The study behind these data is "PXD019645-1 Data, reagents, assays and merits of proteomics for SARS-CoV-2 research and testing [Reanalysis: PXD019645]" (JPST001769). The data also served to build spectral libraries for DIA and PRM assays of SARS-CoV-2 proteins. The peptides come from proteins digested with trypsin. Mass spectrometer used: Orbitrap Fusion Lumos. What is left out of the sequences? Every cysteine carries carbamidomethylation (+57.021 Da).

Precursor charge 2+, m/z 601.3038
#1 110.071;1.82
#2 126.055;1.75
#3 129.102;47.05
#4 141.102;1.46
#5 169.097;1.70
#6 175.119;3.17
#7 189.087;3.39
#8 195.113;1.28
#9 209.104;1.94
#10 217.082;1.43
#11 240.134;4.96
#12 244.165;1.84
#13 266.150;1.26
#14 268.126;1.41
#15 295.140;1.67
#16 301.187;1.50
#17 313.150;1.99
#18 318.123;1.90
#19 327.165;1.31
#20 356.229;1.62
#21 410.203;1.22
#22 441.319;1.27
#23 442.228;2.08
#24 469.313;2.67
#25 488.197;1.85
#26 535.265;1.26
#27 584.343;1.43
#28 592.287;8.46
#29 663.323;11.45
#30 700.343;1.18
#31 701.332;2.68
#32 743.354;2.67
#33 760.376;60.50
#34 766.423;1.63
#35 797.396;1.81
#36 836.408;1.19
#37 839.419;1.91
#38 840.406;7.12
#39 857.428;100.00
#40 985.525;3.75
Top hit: SEKPPAGSICR, high, 99%
PTMs: only the fixed ones; Elemental formula: C49H84N16O17S; Monoisotopic mass: 1200.5921 Da; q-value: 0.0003
Peak labels:
ion	m/z
int PA-CO	141.102
int PA	169.097
y1	175.119
a2	189.087
int PP	195.113
b2	217.082
int PPA	266.150
int PAGS	313.150
y2-NH3	318.123
b3-H2O	327.165
int PPAGS	410.203
b4	442.228
y4	535.265
y5	592.287
y6	663.323
y7-NH3	743.354
y7	760.376
y8-H2O	839.419
y8-NH3	840.406
y8	857.428
y9	985.525